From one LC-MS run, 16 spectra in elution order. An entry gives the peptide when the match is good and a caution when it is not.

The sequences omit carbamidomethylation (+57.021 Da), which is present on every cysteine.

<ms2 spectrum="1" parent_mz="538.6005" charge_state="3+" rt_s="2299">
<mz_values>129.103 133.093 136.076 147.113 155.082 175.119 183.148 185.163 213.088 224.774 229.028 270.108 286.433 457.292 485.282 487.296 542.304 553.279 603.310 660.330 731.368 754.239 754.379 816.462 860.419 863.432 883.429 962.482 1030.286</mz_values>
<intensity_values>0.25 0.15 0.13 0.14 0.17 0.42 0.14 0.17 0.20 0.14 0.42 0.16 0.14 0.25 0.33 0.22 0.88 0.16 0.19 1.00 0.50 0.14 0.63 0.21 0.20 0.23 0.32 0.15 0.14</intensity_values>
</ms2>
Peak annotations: 175.12 y_1 +R; 603.31 y_5; 660.33 y_6 +G; 731.37 y_7 +A; 860.42 y_8 +E; 485.28 b_5; 542.30 b_6 +G; 754.38 b_8 +PD; 883.43 b_9 +E; 155.08 internal-GP; 213.09 internal-PD; 270.11 internal-GPD
Proposed peptides:
1. RGSALGPDEAGGELER	probable

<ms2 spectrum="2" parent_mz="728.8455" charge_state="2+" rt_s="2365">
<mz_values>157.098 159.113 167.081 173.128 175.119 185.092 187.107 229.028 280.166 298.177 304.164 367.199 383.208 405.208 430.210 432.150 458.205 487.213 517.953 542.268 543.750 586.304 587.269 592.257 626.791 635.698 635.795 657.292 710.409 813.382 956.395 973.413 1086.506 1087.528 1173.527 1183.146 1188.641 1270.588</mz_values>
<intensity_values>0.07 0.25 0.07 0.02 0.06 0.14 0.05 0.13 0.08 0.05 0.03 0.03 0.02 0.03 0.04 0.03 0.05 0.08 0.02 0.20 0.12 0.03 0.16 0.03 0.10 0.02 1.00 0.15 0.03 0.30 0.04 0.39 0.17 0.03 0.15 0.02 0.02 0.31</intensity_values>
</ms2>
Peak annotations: 175.12 y_1 +R; 304.16 y_2 +E; 405.21 y_3 +T; 542.27 y_4 +H; 657.29 y_5 +D; 813.38 y_7 +GV; 973.41 y_8 +C; 487.21 y_8^2; 1086.51 y_9 +L; 543.75 y_9^2; 1173.53 y_10 +S; 587.27 y_10^2; 1270.59 y_11 +P; 635.80 y_11^2; 187.11 b_2 +SV; 956.40 y_8-NH3; 626.79 y_11-H2O^2; 159.11 a_2; 157.10 internal-GV; 167.08 internal-PS-H2O; 185.09 internal-PS; 280.17 internal-PSL-H2O; 298.18 internal-PSL; 430.21 internal-LCGV; 458.21 internal-PSLC
Proposed peptides:
1. SVPSLCGVDHTER	secure

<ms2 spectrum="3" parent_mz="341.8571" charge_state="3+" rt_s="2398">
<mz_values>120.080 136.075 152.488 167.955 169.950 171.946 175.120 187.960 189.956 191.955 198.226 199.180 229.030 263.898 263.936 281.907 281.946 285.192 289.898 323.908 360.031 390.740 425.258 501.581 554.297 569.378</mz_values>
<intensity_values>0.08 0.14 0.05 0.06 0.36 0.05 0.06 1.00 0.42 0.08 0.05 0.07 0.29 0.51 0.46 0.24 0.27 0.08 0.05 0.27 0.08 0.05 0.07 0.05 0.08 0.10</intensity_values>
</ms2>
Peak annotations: 175.12 y_1 +R; 425.26 y_3 +HI; 554.30 y_4 +E; 390.74 y_6^2 +LL
Proposed peptides:
1. GGELLEHIR	probable

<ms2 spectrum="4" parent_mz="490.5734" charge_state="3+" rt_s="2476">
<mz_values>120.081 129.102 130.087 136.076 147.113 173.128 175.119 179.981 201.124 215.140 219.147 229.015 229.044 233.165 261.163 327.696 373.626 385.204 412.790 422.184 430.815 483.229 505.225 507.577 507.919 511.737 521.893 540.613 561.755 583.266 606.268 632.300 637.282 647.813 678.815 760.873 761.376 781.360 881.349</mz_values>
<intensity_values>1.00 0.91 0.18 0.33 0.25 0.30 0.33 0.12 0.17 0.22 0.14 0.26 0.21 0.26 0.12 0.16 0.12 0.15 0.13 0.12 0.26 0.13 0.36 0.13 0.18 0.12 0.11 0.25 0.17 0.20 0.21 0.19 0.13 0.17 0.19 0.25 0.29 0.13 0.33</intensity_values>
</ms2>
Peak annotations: 175.12 y_1 +R; 422.18 y_3 +SC; 637.28 y_5 +SQ; 881.35 y_7 +ED; 505.23 y_8^2 +K; 678.82 y_11^2 +SFL; 201.12 b_2 +LS; 173.13 a_2; 120.08 immonium F
Proposed peptides:
1. LSFLKEDSQSCR	secure

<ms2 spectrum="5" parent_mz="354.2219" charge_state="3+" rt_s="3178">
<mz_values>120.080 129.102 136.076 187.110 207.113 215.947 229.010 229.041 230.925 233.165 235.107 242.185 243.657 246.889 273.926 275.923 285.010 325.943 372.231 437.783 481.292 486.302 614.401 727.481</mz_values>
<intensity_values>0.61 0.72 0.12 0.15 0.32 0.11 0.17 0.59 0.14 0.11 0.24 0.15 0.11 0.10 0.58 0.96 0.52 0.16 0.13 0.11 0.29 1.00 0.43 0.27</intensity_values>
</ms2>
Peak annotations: 486.30 y_4; 243.66 y_4^2; 614.40 y_5 +K; 727.48 y_6 +L; 437.78 y_7^2 +F; 481.29 y_8^2 +S; 187.11 b_2 +VS; 372.23 y_3-NH3; 120.08 immonium F
Proposed peptides:
1. VSFLKPLTR	secure

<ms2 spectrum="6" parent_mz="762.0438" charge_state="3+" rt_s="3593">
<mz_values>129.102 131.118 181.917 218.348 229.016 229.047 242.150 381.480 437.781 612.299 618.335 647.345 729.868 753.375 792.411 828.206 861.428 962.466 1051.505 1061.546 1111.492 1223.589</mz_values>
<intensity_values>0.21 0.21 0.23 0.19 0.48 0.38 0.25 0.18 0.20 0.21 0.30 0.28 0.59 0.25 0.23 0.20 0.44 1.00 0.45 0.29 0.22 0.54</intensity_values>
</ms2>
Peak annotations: 618.34 y_4; 861.43 y_6 +NE; 962.47 y_7 +T; 1061.55 y_8 +V; 647.35 b_5; 1051.51 b_9; 1223.59 b_11 +TA; 612.30 b_11^2
Proposed peptides:
1. RTFLETSTDTAVTNEWEKR	probable

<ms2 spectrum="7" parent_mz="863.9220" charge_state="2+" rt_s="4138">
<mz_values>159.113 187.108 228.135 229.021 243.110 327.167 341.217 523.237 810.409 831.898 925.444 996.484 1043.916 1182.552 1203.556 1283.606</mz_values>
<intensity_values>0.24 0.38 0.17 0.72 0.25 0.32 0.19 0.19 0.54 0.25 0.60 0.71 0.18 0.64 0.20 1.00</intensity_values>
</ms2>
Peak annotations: 810.41 y_7; 925.44 y_8 +D; 996.48 y_9 +A; 1182.55 y_10 +W; 1283.61 y_11 +T; 187.11 b_2 +SV; 327.17 b_4-H2O; 159.11 a_2
Proposed peptides:
1. SVASVTWADGTTNVYR	probable

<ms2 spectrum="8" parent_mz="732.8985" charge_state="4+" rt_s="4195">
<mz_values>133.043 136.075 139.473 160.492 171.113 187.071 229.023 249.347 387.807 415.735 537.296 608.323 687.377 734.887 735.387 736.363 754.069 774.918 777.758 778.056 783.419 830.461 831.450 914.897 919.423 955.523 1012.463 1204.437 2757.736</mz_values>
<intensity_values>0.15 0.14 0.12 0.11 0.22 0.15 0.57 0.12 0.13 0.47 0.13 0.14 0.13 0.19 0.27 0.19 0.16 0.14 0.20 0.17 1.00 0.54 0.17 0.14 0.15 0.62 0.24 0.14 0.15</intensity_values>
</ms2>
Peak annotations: 537.30 y_5; 830.46 y_8 +PPV; 415.74 y_8^2; 734.89 y_14^2; 783.42 y_15^2 +P; 955.52 b_9; 831.45 y_16-NH3^2; 171.11 internal-LG; 187.07 internal-EG; 735.39 y_14^2 iso1
Proposed peptides:
1. RLLEGSLGEPTPLPPPTSQQPPVGAPHR	uncertain

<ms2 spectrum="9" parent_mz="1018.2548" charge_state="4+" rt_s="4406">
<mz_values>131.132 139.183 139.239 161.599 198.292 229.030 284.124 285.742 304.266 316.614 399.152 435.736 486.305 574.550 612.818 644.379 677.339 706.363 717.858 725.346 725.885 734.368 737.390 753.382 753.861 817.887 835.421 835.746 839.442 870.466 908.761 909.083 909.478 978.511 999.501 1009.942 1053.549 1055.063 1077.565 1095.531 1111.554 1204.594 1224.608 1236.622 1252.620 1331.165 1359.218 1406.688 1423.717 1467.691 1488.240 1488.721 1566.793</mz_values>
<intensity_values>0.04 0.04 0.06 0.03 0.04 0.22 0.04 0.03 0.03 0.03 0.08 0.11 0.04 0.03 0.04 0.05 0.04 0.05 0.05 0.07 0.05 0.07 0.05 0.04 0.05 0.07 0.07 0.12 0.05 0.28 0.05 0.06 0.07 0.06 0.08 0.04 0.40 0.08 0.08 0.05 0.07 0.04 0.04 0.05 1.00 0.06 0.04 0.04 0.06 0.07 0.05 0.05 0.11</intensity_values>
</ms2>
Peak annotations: 486.31 y_4; 644.38 y_6 +SA; 870.47 y_8 +PE; 435.74 y_8^2; 999.50 y_9 +E; 1053.55 y_20^2; 1252.62 y_24^2; 835.42 y_24^3; 1423.72 y_28^2; 1488.24 y_29^2 +E; 737.39 b_7; 909.48 b_9 +TA; 1224.61 b_12 +SVE; 612.82 b_12^2; 677.34 b_13^2 +E; 1467.69 b_15 +GG; 734.37 b_15^2; 1566.79 b_16 +V; 1331.17 b_27^2; 978.51 b_10-H2O; 1077.57 b_11-H2O; 725.35 b_15-H2O^2; 284.12 internal-PGE; 399.15 internal-PGED
Proposed peptides:
1. LQHSSALTASVEEGGVPGEDPSSRPATPELAEPESAPTLR	probable

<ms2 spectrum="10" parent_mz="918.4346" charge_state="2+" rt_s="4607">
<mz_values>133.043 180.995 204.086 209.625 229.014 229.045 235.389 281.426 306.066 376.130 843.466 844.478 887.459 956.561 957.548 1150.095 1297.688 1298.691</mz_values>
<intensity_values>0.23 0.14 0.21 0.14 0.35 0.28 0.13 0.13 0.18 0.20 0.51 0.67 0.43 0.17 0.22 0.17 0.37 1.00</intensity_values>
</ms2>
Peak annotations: 843.47 y_7; 956.56 y_8 +I; 1297.69 y_11 +PED; 376.13 b_3 +NTC; 133.04 immonium C(cam)
Proposed peptides:
1. NTCYPEDIPPYPTIR	probable

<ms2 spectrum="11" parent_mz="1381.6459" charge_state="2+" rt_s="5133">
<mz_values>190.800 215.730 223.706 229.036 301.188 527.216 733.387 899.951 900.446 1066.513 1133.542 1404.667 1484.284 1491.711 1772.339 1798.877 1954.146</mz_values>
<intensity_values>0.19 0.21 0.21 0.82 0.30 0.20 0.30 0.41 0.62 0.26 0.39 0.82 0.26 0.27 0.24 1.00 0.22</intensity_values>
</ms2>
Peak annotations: 301.19 y_3 +PGK; 733.39 y_7; 1133.54 y_11; 1404.67 y_14 +PSS; 1491.71 y_15 +S; 1798.88 y_18 +PPL; 899.95 y_18^2; 900.45 y_18^2 iso1
Proposed peptides:
1. AYSYFASSSPPLSPSSPSESPTFSPGK	uncertain

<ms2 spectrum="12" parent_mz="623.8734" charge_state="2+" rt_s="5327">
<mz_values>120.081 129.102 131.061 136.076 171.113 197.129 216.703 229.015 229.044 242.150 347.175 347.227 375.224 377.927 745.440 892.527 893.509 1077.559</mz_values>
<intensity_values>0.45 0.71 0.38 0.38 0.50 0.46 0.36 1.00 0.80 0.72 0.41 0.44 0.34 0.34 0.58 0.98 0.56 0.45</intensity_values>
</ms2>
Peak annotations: 347.23 y_3 +TVK; 745.44 y_7; 892.53 y_8 +F; 171.11 b_2 +LG; 242.15 b_3 +A; 129.10 y_1-H2O; 120.08 immonium F
Proposed peptides:
1. LGAIFLEGVTVK	probable

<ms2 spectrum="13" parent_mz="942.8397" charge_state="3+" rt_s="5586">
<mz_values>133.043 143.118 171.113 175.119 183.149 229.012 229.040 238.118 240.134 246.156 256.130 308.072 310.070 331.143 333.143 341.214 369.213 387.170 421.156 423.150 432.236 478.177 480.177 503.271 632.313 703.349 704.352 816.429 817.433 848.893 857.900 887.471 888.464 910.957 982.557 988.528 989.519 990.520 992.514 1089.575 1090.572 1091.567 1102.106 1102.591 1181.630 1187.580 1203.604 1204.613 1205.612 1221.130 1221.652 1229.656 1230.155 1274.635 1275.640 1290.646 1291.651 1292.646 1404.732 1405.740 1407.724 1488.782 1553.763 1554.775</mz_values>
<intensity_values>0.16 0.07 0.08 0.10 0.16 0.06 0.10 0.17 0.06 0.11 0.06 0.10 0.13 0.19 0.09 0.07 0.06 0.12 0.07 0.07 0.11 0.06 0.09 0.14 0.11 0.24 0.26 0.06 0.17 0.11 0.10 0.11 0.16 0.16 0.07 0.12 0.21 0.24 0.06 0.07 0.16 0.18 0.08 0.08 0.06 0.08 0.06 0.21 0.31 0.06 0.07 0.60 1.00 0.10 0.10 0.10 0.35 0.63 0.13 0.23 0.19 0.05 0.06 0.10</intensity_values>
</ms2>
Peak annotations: 175.12 y_1 +R; 982.56 y_9; 1102.11 y_19^2; 1229.66 y_22^2 +PGT; 256.13 b_3 +ASP; 369.21 b_4 +I; 992.51 b_10; 1221.65 b_23^2; 1221.13 y_22-NH3^2; 238.12 b_3-H2O; 133.04 immonium C(cam); 1230.16 y_22^2 iso1
Proposed peptides:
1. ASPIPGTPDRLPCQQLLQQAQAAIPR	probable

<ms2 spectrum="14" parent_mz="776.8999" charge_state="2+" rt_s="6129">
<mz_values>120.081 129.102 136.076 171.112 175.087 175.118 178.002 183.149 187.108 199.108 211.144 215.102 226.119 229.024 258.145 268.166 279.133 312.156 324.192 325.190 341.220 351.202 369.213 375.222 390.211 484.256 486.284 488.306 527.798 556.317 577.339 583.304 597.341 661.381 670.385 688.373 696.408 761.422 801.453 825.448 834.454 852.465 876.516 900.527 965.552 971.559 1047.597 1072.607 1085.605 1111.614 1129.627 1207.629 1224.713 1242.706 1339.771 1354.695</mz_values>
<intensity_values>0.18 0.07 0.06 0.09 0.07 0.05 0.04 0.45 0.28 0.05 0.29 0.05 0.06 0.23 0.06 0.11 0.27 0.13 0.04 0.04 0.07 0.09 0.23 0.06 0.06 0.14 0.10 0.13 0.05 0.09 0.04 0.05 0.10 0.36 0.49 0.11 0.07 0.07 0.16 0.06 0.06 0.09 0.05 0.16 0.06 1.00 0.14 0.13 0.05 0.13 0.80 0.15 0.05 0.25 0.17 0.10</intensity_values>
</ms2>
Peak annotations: 175.12 y_1 +R; 390.21 y_3 +SQ; 688.37 y_6 +NAL; 801.45 y_7 +I; 900.53 y_8 +V; 1047.60 y_9 +F; 1207.63 y_10 +C; 1354.70 y_11 +F; 199.11 b_2 +TP; 556.32 y_5-H2O; 171.11 a_2; 120.08 immonium F
Proposed peptides:
1. TPFCFVINALSQR	secure
Looks chimeric with: DVPLGTPLCIIVEK, 2+, precursor 777.43. Ions: 215.10 b_2; 312.16 b_3; 375.22 y_3; 488.31 y_4; 761.42 y_6; 971.56 y_8; 1072.61 y_9; 1129.63 y_10; 1242.71 y_11; 1339.77 y_12

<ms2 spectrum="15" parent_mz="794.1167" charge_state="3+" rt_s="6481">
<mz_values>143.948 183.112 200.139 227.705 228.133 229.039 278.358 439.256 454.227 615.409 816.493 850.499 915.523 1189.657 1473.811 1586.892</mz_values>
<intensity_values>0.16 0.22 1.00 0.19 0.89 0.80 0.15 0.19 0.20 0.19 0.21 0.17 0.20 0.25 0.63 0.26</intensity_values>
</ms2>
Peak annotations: 615.41 y_5; 816.49 y_7 +SN; 1189.66 y_10 +MEI; 1473.81 y_13 +GNI; 1586.89 y_14 +I; 850.50 y_15^2 +I; 228.13 b_2 +NL; 200.14 a_2; 439.26 internal-PVEI
Proposed peptides:
1. NLAGPVEIIGNIMEISNLLNKK	probable

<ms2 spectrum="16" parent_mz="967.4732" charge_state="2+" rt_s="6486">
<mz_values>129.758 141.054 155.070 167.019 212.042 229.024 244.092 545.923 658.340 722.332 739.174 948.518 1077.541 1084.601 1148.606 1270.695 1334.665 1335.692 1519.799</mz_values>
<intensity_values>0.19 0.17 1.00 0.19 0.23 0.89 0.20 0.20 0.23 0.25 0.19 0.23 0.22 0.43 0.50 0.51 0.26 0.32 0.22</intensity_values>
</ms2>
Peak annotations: 948.52 y_8; 1077.54 y_9 +E; 1148.61 y_10 +A; 1334.67 y_11 +W; 1084.60 y_10-CH4SO
Proposed peptides:
1. DGLNEAWAELLELM[Oxidation]GTR	probable

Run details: Species sampled: Homo sapiens. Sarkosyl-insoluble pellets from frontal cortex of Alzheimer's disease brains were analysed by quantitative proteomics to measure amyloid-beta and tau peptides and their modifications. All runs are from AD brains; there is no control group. Sample details: material: frontal cortex; clinical group: Alzheimer's disease. Digestion of the proteins employed trypsin. Which instrument and fragmentation? Orbitrap Eclipse and HCD.